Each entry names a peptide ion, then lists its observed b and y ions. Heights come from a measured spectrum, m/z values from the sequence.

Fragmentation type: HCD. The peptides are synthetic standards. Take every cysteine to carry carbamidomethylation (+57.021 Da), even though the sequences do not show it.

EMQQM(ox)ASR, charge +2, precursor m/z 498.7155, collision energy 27
262.151=28 "y2"
333.188=82 "y3"
368.674=30 "y6++"
480.223=37 "y4"
608.282=100 "y5"
736.341=61 "y6"

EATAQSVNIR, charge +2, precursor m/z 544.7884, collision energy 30
175.119=11 "y1"
201.087=17 "b2"
288.203=7 "y2"
302.135=12 "b3"
358.706=10 "y6++"
373.172=3 "b4"
394.225=4 "y7++"
402.246=23 "y3"
444.749=6 "y8++"
480.267=1 "y9++"
501.230=2 "b5"
501.314=22 "y4"
588.346=100 "y5"
716.405=74 "y6"
787.442=37 "y7"
888.490=26 "y8"
959.527=1 "y9"

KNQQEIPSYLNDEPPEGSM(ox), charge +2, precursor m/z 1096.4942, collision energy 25
166.053=2 "y1"
243.145=1 "b2"
253.085=2 "y2"
310.107=3 "y3"
371.204=1 "b3"
499.262=2 "b4"
536.202=10 "y5"
628.305=6 "b5"
633.255=100 "y6"
741.389=69 "b6"
762.297=4 "y7"
780.370=1 "b13++"
828.897=1 "b14++"
838.442=2 "b7"
877.324=2 "y8"
925.474=3 "b8"
941.945=2 "b16++"
970.455=2 "b17++"
991.367=5 "y9"
1013.971=3 "b18++"
1088.537=7 "b9"
1104.451=4 "y10"
1201.621=6 "b10"
1267.515=1 "y11"
1315.664=2 "b11"
1430.691=2 "b12"
1451.599=11 "y13"
1559.734=5 "b13"

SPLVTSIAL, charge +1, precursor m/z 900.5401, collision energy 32
185.092=14 "b2"
298.176=100 "b3"
397.245=63 "b4"
498.292=30 "b5"
585.324=17 "b6"

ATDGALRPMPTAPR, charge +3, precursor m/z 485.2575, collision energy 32
173.092=9 "b2"
175.119=3 "y1"
271.158=2 "y5++"
272.172=2 "y2"
288.119=1 "b3"
343.209=1 "y3"
345.140=1 "b4"
385.205=1 "y7++"
391.711=1 "b8++"
444.257=2 "y4"
463.255=3 "y8++"
505.758=1 "b10++"
519.797=11 "y9++"
541.309=9 "y5"
555.316=8 "y10++"
583.827=65 "y11++"
641.340=100 "y12++"
672.350=1 "y6"
685.363=1 "b7"
691.864=14 "y13++"
769.403=10 "y7"
913.456=1 "b9"
1010.509=2 "b10"

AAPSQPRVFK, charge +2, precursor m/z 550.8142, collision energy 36
143.081=14 "b2"
147.113=57 "y1"
240.134=19 "b3"
294.181=3 "y2"
387.735=3 "y6++"
431.251=10 "y7++"
479.777=94 "y8++"
515.296=9 "y9++"
646.404=100 "y5"
774.462=36 "y6"
861.494=100 "y7"
958.547=70 "y8"

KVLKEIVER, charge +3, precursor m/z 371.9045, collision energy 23
175.119=10 "y1"
202.119=6 "y3++"
228.171=2 "b2"
235.178=2 "b4++"
258.661=10 "y4++"
299.700=9 "b5++"
304.162=35 "y2"
323.182=1 "y5++"
341.255=11 "b3"
356.242=11 "b6++"
387.229=25 "y6++"
403.230=92 "y3"
405.776=1 "b7++"
443.771=57 "y7++"
469.350=10 "b4"
470.297=6 "b8++"
493.306=100 "y8++"
516.314=41 "y4"
598.392=6 "b5"
645.357=29 "y5"
711.476=2 "b6"
773.452=12 "y6"
886.536=1 "y7"

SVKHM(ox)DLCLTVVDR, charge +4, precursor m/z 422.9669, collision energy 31
175.119=56 "y1"
187.108=13 "b2"
195.111=3 "y3++"
244.645=5 "y4++"
290.146=27 "y2"
357.666=10 "b6++"
389.214=100 "y3"
414.208=16 "b7++"
452.262=2 "b4"
488.283=81 "y4"
494.223=30 "b8++"
550.765=2 "b9++"
589.330=24 "y5"
599.297=2 "b5"
714.324=2 "b6"
827.408=7 "b7"
987.439=2 "b8"

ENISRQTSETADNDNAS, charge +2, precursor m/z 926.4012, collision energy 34
106.050=2 "y1"
177.087=9 "y2"
244.093=76 "b2"
291.130=9 "y3"
357.177=9 "b3"
406.157=2 "y4"
444.209=3 "b4"
520.200=3 "y5"
523.249=3 "b9++"
573.773=8 "b10++"
600.310=44 "b5"
609.291=2 "b11++"
635.227=2 "y6"
666.805=7 "b12++"
723.826=3 "b13++"
728.369=27 "b6"
781.340=15 "b14++"
829.416=49 "b7"
838.361=5 "b15++"
873.880=23 "b16++"
916.448=34 "b8"
1045.491=100 "b9"
1146.539=52 "b10"
1217.576=60 "b11"
1332.603=62 "b12"
1408.594=5 "y13"
1446.646=18 "b13"
1495.625=9 "y14"
1561.672=25 "b14"
1675.715=2 "b15"